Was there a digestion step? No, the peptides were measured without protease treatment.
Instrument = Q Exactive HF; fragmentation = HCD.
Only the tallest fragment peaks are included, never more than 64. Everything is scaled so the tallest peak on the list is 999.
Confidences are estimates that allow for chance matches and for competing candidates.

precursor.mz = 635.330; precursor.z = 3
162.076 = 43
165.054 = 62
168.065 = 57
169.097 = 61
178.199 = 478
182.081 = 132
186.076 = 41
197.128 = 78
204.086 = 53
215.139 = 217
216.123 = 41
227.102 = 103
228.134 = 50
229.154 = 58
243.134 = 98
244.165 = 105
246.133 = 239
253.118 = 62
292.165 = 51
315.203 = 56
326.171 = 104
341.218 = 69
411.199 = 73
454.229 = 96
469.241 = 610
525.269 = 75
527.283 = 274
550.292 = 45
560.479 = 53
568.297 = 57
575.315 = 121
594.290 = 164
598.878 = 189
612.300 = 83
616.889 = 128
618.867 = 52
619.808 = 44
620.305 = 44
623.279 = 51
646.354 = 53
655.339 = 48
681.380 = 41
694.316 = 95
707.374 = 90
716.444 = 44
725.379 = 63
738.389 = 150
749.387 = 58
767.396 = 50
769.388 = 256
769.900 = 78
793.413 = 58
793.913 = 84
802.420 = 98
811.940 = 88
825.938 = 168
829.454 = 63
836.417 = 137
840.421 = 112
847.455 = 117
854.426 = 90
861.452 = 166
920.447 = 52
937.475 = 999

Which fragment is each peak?
937.48  y9
469.24  y9(2+)
527.28  y5
769.39  y7
215.14  a2
836.42  b8-H2O
840.42  y8
244.17  y2
326.17  int(PEV)
227.10  int(PE)
243.13  b2
454.23  int(PEVQ)
854.43  b8
612.30  int(PEVQAS)
525.27  int(PEVQA)
411.20  int(PANQ)
169.10  int(PA)
749.39  b7-H2O
568.30  b5
315.20  y3
920.45  y9-NH3
623.28  int(PANQPD)
228.13  int(VQ)
767.40  b7
655.34  y6
550.29  b5-H2O

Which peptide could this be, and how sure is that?
  ELPEVQASLPANQPDAPK (prob. 0.99)

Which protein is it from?
Glutathione S-transferase zeta 1 (GSTZ1, A9TX47), residues 208 to 225.